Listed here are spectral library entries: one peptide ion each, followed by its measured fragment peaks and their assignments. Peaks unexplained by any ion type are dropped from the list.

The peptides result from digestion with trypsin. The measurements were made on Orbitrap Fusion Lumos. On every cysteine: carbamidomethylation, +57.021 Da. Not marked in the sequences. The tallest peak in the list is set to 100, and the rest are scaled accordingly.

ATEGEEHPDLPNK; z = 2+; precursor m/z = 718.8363
mz:129.102 ab:64 <y1-H2O+>;
mz:145.097 ab:23 <a2+>;
mz:147.112 ab:53 <y1+>;
mz:155.081 ab:31 <b2-H2O+>;
mz:244.132 ab:17 <y2-NH3+>;
mz:261.155 ab:31 <y2+>;
mz:341.141 ab:13 <b4-H2O+>;
mz:341.183 ab:22 <y3-NH3+>;
mz:358.208 ab:98 <y3+>;
mz:471.293 ab:27 <y4+>;
mz:666.341 ab:28 <y6-NH3+>;
mz:683.369 ab:100 <y6+>;
mz:709.819 ab:35 <prec-H2O++>;
mz:726.300 ab:17 <a7+>;
mz:754.290 ab:29 <b7+>;
mz:820.418 ab:18 <y7+>;
mz:966.384 ab:22 <b9+>;
mz:1079.466 ab:27 <b10+>
ID confidence: probable, 95%
Competing matches: ATGEEEHPDLPNK [outside chance, 5%]

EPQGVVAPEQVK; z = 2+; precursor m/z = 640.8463
mz:129.102 ab:33 <y1-H2O+>;
mz:130.086 ab:11 <y1-NH3+>;
mz:143.118 ab:8 <int VA-CO>;
mz:147.113 ab:23 <y1+>;
mz:171.113 ab:8 <int VA>;
mz:186.087 ab:9 <int QG>;
mz:199.108 ab:8 <a2+>;
mz:209.092 ab:15 <b2-H2O+>;
mz:226.119 ab:14 <int PQ>;
mz:227.103 ab:7 <b2+>;
mz:228.134 ab:17 <int QV>;
mz:246.181 ab:5 <y2+>;
mz:258.109 ab:6 <int EQ>;
mz:283.141 ab:5 <int PQG>;
mz:285.155 ab:6 <int QGV>;
mz:298.141 ab:6 <int APE>;
mz:337.151 ab:70 <b3-H2O+>;
mz:355.162 ab:42 <b3+>;
mz:356.229 ab:4 <y3-H2O+>;
mz:357.214 ab:6 <y3-NH3+>;
mz:374.240 ab:8 <y3+>;
mz:394.172 ab:52 <b4-H2O+>;
mz:454.230 ab:18 <int PEQV>;
mz:493.242 ab:21 <b5-H2O+>;
mz:518.793 ab:7 <y10-H2O++>;
mz:583.304 ab:5 <y5-NH3+>;
mz:592.305 ab:4 <b6-H2O+>;
mz:600.335 ab:100 <y5+>;
mz:632.334 ab:32 <prec-NH3++>;
mz:671.372 ab:61 <y6+>;
mz:681.352 ab:5 <b7+>;
mz:770.439 ab:80 <y7+>;
mz:869.508 ab:8 <y8+>;
mz:926.528 ab:38 <y9+>;
mz:1037.559 ab:9 <y10-NH3+>
ID confidence: secure, 99%